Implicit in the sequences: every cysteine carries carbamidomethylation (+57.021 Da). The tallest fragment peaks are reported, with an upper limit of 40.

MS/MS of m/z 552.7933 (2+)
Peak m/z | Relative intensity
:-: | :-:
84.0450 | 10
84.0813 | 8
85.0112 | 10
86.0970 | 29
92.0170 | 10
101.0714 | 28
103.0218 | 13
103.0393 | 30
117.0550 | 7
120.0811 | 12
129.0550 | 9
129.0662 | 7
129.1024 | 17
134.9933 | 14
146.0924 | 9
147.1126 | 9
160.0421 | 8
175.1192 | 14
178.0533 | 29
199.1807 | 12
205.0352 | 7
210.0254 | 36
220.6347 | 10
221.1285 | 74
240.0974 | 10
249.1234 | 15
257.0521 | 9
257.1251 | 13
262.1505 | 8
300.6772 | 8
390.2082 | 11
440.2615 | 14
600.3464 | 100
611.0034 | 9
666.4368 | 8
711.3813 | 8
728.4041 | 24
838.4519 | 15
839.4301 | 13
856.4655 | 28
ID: TFQQPIQSR
Probability: 0.99
Error: -0.3 ppm | Intensity explained: 58% | Backbone bonds with an ion: 6 of 8 | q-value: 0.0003 | Protein: Transcription elongation factor SPT5 (SPT5, P27692) | Residues: 786-794 | Order not shown by the fragments: T1-F2, P5-I6
Labelled peaks:
- 84.0450: immonium Q-17
- 86.0970: immonium L/I
- 101.0714: immonium Q
- 120.0811: immonium F
- 175.1192: y1
- 221.1285: a2
- 249.1234: b2
- 257.1251: int(QQ)
- 262.1505: y2
- 300.6772: y5^2+
- 390.2082: y3
- 600.3464: y5
- 711.3813: y6-17
- 728.4041: y6
- 838.4519: y7-18
- 839.4301: y7-17
- 856.4655: y7

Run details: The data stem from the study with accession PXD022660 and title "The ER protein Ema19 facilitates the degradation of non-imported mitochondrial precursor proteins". Organisms in this study: Chlamydomonas reinhardtii and Saccharomyces cerevisiae. Yeast grown in full glucose medium, glass-bead lysis, GFP-Trap pull-down, on-bead trypsin digest, C18 stage tips; 30 cm C18 column, 90 min gradient, Q Exactive HF, data-dependent top15 HCD. Sample conditions: material: cell lysate; medium: full medium with 2% glucose; extract: GFP-Trap co-immunoprecipitation, on-bead tryptic digest. Digestion was done with trypsin. The mass spectrometer used for acquisition was Q Exactive HF. Charge deconvolution was applied to those fragments whose charge was readable.